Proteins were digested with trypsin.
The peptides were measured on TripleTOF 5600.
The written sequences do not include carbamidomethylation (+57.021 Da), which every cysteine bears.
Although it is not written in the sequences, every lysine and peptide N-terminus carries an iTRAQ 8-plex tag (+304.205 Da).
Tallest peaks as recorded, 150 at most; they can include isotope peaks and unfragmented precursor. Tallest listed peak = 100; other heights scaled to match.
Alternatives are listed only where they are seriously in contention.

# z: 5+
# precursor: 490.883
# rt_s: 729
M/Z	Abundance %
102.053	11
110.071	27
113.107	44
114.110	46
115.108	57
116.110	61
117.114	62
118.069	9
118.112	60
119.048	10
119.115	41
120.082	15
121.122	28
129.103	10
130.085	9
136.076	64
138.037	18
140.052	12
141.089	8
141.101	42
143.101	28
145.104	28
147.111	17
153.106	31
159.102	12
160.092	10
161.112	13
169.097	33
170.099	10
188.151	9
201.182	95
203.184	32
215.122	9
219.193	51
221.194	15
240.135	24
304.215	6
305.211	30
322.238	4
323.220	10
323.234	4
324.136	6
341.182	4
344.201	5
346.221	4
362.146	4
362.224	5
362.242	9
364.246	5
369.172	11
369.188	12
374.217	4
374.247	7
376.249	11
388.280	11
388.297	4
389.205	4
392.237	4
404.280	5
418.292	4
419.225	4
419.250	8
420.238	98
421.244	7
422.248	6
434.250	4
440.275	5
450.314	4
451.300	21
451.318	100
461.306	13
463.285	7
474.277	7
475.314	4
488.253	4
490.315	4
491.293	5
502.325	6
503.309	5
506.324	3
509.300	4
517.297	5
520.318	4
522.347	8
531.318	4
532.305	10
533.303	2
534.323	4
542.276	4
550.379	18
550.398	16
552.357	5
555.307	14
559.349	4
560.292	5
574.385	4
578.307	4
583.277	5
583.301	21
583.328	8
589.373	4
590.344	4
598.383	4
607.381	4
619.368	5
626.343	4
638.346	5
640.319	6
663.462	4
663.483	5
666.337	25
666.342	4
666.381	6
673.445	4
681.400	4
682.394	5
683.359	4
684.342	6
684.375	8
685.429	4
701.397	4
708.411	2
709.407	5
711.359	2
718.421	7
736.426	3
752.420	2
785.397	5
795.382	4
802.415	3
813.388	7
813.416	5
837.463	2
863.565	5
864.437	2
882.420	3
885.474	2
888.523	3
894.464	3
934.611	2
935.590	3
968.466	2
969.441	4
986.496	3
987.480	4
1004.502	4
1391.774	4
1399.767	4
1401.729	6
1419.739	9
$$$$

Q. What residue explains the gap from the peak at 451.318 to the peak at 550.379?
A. Difference 99.061, in line with valine (V) (residue mass 99.068).

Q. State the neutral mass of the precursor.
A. The expression (m/z − 1.00728) × 5 evaluates to 2449.379 Da.

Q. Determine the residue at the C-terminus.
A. Lysine (K).

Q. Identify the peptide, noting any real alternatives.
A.
#1 DYTESSKPAAELVK 99%

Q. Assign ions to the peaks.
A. 102.05 = imm E | 113.11 = tag reporter | 114.11 = tag reporter | 115.11 = tag reporter | 116.11 = tag reporter | 117.11 = tag reporter | 118.11 = tag reporter | 119.12 = tag reporter | 121.12 = tag reporter | 136.08 = imm Y | 240.14 = internal PAA | 305.21 = intact tag | 369.17 = internal PAAE | 392.24 = a1 | 420.24 = b1 | 421.24 = b1 iso1 | 451.32 = y1 | 550.38 = y2 | 555.31 = a2 | 583.30 = b2 | 663.46 = y3 | 666.34 = b3-H2O | 684.34 = b3 | 785.40 = a4 | 795.38 = b4-H2O | 813.39 = b4 | 863.57 = y5 | 882.42 = b5-H2O | 885.47 = b11-H2O^2 | 894.46 = b11^2 | 969.44 = b6-H2O | 1401.73 = b7-H2O | 1419.74 = b7

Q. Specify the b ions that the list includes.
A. b1, b2, b3, b4, b7 and b11.

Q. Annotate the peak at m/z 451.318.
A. The peak at m/z 451.318 is assigned to y1, which represents the last residue (K), charge 1+.

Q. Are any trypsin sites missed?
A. No missed sites.

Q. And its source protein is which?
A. phosphoenolpyruvate carboxylase (PEPC3, C9W979), residues 923 to 936 (shared; other genes: 2).